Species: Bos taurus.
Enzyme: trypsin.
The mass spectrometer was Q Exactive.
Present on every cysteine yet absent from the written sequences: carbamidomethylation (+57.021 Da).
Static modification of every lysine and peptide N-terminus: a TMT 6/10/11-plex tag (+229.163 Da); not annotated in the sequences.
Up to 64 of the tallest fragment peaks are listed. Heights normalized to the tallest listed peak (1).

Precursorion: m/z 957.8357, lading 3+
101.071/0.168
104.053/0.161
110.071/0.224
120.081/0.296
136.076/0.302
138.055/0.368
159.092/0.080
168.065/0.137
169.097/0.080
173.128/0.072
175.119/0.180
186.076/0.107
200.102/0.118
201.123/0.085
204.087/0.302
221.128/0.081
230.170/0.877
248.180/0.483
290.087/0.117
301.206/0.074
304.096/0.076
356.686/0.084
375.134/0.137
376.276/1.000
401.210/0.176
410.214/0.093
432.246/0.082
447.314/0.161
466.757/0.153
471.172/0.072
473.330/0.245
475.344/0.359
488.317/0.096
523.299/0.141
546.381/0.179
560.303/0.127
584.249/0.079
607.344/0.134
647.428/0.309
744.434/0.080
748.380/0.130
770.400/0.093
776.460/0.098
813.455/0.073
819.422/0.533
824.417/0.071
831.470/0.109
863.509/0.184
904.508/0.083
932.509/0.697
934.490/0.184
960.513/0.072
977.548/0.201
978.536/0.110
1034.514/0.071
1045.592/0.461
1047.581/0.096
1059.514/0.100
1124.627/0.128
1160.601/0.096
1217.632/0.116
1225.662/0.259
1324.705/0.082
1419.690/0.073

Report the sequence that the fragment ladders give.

The precursor m/z of 957.8357 at charge 3+ translates to a neutral mass of 2870.485 Da.

y ladder, read from the C-terminal end, beginning with water plus a proton (19.018):
y1 376.276: +357.258 = K(+229.16)
y2 475.344: +99.068 = V
y3 546.381: +71.037 = A
y4 647.428: +101.047 = T
y5 776.460: +129.032 = E
y6 863.509: +87.049 = S
y7 977.548: +114.039 = N
y8 1124.627: +147.079 = F
y9 1225.662: +101.035 = T
Remaining mass between the last y ion and MH+: 1645.83 = a gap, left open

b ions, from the N-terminus, starting at a proton (1.007):
b1 301.206: +300.199 = A with the terminal +229.16
b2 432.246: +131.040 = M
b3 560.303: +128.057 = Q
b5 748.380: +188.077 = a gap that may be G + M, or S + T (this step gives no order)
b6 819.422: +71.042 = A
b7 932.509: +113.087 = L/I
b8 1045.592: +113.083 = L/I
b9 1160.601: +115.009 = a gap consistent with D
b10 1217.632: +57.031 = G
b12 1419.690: +202.058 = a gap that may be A + M, or D + S (this step gives no order)

The complement of y 1225.662 lies 227.15 from b 1419.690: a gap that may be A + R (this step gives no order)

These singly charged ions give only part of the sequence: AMQ{188.077}ALL{115.009}G{202.058}{227.15}TFNSETAVK. Each L may be isoleucine.

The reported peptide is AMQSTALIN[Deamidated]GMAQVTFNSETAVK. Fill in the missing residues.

ST weighs 188.080, for the gap of 188.077.
N[Deamidated] weighs 115.027, for the gap of 115.009.
MA weighs 202.078, for the gap of 202.058.
QV weighs 227.127, for the gap of 227.15.
Whole peptide: calculated 2870.492 Da, measured 2870.485.

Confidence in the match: high
Ions assigned: y1 (376.276), y2 (475.344), y3 (546.381), y4 (647.428), y5 (776.460), y6 (863.509), y7 (977.548), y8 (1124.627), y9 (1225.662), y10 (1324.705), b1 (301.206), b2 (432.246), b3 (560.303), b5 (748.380), b6 (819.422), b7 (932.509), b8 (1045.592), b9 (1160.601), b10 (1217.632), b12 (1419.690), y7-17 (960.513), a7 (904.508), int VT-28 (173.128), int AQ (200.102), int VT (201.123), int N[Deamidated]GM (304.096), int N[Deamidated]GMA (375.134), immonium Q (101.071), immonium M (104.053), immonium F (120.081), cleaved tag (230.170)